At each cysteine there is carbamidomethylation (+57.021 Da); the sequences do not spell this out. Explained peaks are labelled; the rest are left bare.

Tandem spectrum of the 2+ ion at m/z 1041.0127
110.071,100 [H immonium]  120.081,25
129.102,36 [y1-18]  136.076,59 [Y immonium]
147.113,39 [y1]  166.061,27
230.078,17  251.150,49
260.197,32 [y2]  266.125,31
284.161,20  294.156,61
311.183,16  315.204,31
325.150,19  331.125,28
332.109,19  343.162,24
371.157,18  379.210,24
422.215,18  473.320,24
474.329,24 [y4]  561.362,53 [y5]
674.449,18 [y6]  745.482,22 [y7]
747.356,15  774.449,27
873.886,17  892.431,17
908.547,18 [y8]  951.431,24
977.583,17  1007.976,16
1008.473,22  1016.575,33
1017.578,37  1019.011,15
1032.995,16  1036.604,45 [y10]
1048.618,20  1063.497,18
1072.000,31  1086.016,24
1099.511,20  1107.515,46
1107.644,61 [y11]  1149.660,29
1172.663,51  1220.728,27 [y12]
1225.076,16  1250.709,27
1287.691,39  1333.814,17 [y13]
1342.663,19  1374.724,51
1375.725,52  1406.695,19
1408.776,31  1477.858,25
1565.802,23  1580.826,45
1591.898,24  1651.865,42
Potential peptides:
- (ac)-NN(deam)HNGS(ph)LLAGAYAISTLIK isolated at M+1	weak
- (ac)-NN(deam)HN(deam)GS(ph)LLAGAYAISTLIK	very weak
- (ac)-N(deam)NHNGS(ph)LLAGAYAISTLIK isolated at M+1	very weak
- (ac)-N(deam)NHN(deam)GS(ph)LLAGAYAISTLIK	very weak
Precursor neutral mass: 2080.011 Da (M+1 peak)

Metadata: Sample origin: Borreliella burgdorferi. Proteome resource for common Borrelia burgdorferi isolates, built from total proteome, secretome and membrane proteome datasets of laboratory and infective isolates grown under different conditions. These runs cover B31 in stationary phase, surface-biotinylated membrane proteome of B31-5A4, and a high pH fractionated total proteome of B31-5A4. Sample details: run type: fraction series; strain: B31-5A4; extract: total proteome, high pH reversed-phase fractionation; fraction: fraction 1.